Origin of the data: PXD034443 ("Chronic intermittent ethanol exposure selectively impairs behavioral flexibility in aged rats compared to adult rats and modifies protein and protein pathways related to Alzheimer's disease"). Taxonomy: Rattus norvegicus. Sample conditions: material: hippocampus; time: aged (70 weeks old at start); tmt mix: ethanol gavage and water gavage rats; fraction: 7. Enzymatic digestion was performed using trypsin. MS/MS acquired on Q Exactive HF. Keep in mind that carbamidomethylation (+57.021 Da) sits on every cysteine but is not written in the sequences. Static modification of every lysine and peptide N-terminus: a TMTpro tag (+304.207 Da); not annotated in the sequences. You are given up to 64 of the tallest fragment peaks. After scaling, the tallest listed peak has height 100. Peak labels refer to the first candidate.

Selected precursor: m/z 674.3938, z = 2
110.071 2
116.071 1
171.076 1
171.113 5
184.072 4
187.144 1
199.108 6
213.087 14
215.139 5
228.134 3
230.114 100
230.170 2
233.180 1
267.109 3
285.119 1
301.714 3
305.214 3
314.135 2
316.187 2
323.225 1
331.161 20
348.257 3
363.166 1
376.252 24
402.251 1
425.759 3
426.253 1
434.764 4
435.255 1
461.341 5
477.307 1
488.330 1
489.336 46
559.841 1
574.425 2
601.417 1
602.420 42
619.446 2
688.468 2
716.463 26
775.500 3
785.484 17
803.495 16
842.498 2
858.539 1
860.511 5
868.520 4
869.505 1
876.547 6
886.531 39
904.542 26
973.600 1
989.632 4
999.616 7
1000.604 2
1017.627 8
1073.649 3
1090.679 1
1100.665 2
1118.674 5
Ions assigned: 171.113 = int. TP-CO | 187.144 = int. TI-CO | 199.108 = int. TP | 213.087 = y2-NH3 | 215.139 = int. TI | 228.134 = int. IN | 230.114 = y2 | 305.214 = intact tag | 314.135 = y3-NH3 | 316.187 = int. TIT | 331.161 = y3 | 348.257 = a1 | 376.252 = b1 | 461.341 = a2 | 489.336 = b2 | 574.425 = a3 | 602.420 = b3 | 688.468 = a4 | 716.463 = b4 | 775.500 = a5 | 785.484 = b5-H2O | 803.495 = b5 | 876.547 = a6 | 886.531 = b6-H2O | 904.542 = b6 | 989.632 = a7 | 999.616 = b7-H2O | 1000.604 = b7-NH3 | 1017.627 = b7 | 1090.679 = a8 | 1100.665 = b8-H2O | 1118.674 = b8
Candidate: AIINSTITPN
Certainty: high, 99%
Modifications: only the fixed ones | Elemental formula: C53[13C]7H103N13[15N]2O19 | Calculated mass: 1346.7730 Da | Explained intensity: 89% | Backbone bonds with an ion: 8 of 9 | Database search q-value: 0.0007 | Organism: Rattus norvegicus | Order not fixed by the main ion series: P9-N10